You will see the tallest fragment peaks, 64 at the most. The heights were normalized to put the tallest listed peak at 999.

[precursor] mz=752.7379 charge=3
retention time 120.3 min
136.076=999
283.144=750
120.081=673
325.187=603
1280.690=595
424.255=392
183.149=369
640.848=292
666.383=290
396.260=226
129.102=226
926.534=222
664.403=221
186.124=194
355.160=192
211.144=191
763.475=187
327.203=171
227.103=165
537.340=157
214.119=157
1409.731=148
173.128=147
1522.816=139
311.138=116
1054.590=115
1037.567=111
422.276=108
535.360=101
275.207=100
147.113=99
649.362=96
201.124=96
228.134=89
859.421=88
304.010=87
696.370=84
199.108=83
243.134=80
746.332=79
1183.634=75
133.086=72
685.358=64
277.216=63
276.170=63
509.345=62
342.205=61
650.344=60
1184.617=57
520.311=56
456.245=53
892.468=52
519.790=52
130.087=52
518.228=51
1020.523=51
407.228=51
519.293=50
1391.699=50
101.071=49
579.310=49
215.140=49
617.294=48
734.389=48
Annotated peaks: 101.071: imm(Q), 120.081: imm(F), 129.102: y1-H2O+, 130.087: y1-NH3+, 136.076: imm(Y), 147.113: y1+, 183.149: internal PL-CO, 186.124: internal NV-CO, 199.108: internal EP-CO, 211.144: internal PL, 214.119: internal NV, 215.140: internal LE-CO, 227.103: internal EP, 228.134: internal LN, 243.134: internal LE, 275.207: y2+, 276.170: internal FK, 283.144: a2+, 311.138: b2+, 325.187: internal PLN, 327.203: internal LNV, 342.205: internal VLE, 355.160: internal PEQ, 422.276: y3+, 424.255: internal PLNV, 456.245: internal NVLE, 518.228: internal PEQY, 519.293: y8-NH3++, 519.790: y8-NH3++ M+1, 535.360: y4+, 537.340: internal PLNVL, 617.294: internal PEQYV, 640.848: y10++, 649.362: y16+++, 664.403: y5+, 666.383: internal PLNVLE, 696.370: y11-H2O++, 734.389: b6+, 746.332: internal PEQYVE, 763.475: y6+, 926.534: y7+, 1037.567: y8-NH3+, 1054.590: y8+, 1183.634: y9+, 1280.690: y10+, 1409.731: y11+, 1522.816: y12+
Suggested sequence: FYPLNVLEPEQYVELFKK
Confidence: very strong
PTMs: none; Theoretical neutral mass: 2255.1878 Da; Mass error: +1.8 ppm; Intensity explained: 87%; Bonds covered: 13 of 17; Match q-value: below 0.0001; From protein: 7-alpha-hydroxysteroid dehydrogenase (HCBAA847_1213, A0AAI8MJ46); Species: Helicobacter cinaedi; Measured neutral mass: 2255.192 Da; Order taken from the database: F1-Y2, P3-V6

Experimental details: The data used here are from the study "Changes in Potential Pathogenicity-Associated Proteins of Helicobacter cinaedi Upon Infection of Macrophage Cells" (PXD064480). The sample was obtained from Helicobacter cinaedi CCUG 18818 = ATCC BAA-847. Recorded for this sample: strain: ATCC BAA-847. Proteolytic enzyme: trypsin. Source instrument: Q Exactive HF.